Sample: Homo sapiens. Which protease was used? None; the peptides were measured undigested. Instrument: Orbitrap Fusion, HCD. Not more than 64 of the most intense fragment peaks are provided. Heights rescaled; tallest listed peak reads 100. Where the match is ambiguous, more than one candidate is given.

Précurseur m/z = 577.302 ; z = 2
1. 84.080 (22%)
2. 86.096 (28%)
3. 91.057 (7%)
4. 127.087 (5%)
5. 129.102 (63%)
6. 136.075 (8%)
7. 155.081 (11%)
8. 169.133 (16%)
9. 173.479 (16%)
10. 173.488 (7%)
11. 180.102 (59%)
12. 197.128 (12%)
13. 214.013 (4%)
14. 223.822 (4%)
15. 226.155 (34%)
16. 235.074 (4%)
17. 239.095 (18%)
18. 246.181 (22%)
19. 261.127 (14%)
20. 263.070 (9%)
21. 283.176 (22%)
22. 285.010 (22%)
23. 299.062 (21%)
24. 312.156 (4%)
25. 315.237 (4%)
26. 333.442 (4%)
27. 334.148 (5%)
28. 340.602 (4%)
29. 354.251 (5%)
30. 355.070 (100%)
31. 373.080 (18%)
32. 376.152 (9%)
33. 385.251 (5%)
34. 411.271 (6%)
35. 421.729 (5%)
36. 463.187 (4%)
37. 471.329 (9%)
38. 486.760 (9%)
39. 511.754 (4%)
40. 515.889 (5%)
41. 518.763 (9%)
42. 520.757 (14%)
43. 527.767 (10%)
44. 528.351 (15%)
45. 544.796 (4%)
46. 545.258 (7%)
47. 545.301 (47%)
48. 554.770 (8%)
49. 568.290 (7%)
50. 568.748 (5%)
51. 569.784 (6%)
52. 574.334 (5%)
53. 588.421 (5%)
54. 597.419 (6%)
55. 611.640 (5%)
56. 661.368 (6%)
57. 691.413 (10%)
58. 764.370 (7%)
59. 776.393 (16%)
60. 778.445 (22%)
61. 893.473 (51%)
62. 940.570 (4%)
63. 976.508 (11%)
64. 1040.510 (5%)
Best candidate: LM[+15.9949]DSYGPKKV
Match probability: 99%
PTMs: oxidation on M2
Explained intensity: 40%
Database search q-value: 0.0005
From protein: Fanconi anemia group I protein (FANCI, Q9NVI1)
Protein positions: 389-398
Stretches of unproven order: P7-K8
Explained peaks:
y2 246.181
y4 471.329
y5 528.351
y6 691.413
y7 778.445
y8 893.473
y9 1040.510
y9^2+ 520.757
b2 261.127
b3 376.152
b4 463.187
b9^2+ 518.763
y9-CH4SO 976.508
y9-H2O^2+ 511.754
b2-CH4SO 197.128
b3-CH4SO 312.156
precursor-CH4SO^2+ 545.301
precursor-H2O^2+ 568.290
internal-GPK 283.176
internal-PKK 354.251
internal-GPKK 411.271
Imm-K-NH3 84.080
Imm-L/I 86.096
Imm-Y 136.075